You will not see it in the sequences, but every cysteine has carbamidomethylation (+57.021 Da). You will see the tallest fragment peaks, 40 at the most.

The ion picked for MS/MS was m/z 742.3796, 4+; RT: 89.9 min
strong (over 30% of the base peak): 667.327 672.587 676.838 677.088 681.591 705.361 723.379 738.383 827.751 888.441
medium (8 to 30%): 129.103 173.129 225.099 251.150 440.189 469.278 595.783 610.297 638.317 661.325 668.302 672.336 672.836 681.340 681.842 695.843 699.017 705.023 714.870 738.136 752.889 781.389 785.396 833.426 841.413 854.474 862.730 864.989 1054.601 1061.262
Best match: DSQHSLLGSQHSLLGSQHSLLGSQHSLL (good)
Mods: none
Monoisotopic mass: 2965.5006 Da
Error: -3.8 ppm
Matched intensity: 48%
Cleavages seen: 9 of 27
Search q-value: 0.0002
Order not shown by the fragments: D1-L6, G8-H11, S12-L13, L14-Q17, L21-Q24, H25-L28
Peak annotations: 440.189: internal-SQHS | 469.278: y4+ | 595.783: b11++ | 638.317: b18+++ | 667.327: b19+++ | 668.302: b6+ | 695.843: b13++ | 705.023: b20+++ | 705.361: b20+++ isotope | 723.379: y7-H2O+ | 738.136: precursor-NH3++++ | 738.383: precursor-NH3++++ isotope | 781.389: b7+ | 833.426: b24+++ | 854.474: y8+ | 888.441: b17++ | 1054.601: y10+

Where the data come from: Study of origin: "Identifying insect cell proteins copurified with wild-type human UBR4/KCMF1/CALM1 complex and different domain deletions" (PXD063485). The sample material stems from Trichoplusia ni. Sample details: strain: High Five cells; material: purified recombinant human UBR4/KCMF1/CALM1 complex with copurified insect proteins; extract: HisTrap affinity and size-exclusion purification. enzyme=Asp-N. Measured on Orbitrap Exploris 480 (HCD).